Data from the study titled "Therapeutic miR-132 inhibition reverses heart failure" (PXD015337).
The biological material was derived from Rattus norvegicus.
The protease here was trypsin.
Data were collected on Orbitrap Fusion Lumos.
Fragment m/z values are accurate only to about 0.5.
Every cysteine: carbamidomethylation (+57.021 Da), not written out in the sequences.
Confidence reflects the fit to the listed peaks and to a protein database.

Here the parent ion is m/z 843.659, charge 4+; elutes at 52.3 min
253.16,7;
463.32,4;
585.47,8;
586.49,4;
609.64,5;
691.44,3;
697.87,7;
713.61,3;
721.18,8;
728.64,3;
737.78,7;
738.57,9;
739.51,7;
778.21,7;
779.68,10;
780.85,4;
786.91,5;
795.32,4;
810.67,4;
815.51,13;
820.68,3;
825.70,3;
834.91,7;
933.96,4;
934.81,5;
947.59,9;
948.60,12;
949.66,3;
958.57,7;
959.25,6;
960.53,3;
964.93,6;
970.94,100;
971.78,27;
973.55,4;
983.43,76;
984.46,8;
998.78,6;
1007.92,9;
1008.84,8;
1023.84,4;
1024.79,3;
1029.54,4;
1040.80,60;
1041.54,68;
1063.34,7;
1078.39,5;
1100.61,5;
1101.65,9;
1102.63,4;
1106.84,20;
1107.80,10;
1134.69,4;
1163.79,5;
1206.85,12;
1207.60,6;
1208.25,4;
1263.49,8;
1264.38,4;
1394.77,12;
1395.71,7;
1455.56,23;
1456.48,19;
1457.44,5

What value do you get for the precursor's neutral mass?
(m/z − 1.00728) × 4 = 3370.607 Da.

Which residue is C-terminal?
Arginine (R).

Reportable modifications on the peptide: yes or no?
The answer is no.

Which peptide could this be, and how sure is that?
1) DHPIPSTVISISEEYDDKQPLTSKEEEER | high, 99%

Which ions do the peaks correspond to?
mz,ion
970.94,y25³⁺
1040.80,y27³⁺
1455.56,y25²⁺
1106.84,y18²⁺
1206.85,y20²⁺
834.91,b15²⁺
253.16,b2
1029.54,b10-H2O
463.32,b4
933.96,y15²⁺
960.53,b9
691.44,y5

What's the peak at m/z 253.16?
m/z 253.16 is labelled b2, which refers to the first 2 residues (DH), charge 1+.

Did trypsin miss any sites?
2 altogether: after K18 and K24.

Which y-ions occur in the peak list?
y5, y15, y18, y20, y25 and y27.